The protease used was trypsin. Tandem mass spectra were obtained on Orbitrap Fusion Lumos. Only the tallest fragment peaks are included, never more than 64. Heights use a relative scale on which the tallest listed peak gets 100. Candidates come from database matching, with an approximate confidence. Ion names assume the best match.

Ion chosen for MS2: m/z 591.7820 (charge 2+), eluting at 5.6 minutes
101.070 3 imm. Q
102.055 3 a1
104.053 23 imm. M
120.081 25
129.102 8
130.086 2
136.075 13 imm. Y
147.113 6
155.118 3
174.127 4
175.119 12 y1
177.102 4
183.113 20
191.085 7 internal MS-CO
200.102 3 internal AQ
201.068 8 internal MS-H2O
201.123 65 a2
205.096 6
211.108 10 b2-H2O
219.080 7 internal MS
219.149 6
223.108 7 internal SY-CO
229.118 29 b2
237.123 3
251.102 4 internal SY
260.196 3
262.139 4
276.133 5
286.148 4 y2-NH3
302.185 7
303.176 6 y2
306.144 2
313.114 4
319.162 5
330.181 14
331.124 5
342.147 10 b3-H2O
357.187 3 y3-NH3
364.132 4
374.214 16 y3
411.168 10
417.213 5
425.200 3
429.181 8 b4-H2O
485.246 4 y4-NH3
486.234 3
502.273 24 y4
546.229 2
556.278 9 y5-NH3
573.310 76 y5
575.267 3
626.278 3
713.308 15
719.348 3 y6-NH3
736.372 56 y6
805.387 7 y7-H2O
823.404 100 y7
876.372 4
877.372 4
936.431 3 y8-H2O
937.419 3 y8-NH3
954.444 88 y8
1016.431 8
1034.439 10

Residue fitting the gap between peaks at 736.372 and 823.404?
The separation is 87.032, consistent with serine (S) at residue mass 87.032.

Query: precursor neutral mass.
The m/z less the proton mass (1.00728), all multiplied by 2, is 1181.549 Da.

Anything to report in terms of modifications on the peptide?
Modifications to report: none.

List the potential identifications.
EVMSYAQAQR
Chance of being right: 99%

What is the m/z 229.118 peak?
The peak at m/z 229.118 is b2: the first 2 residues (EV), charge 1+.

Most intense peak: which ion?
Peak at m/z 823.404, assigned y7: the last 7 residues (SYAQAQR), charge 1+.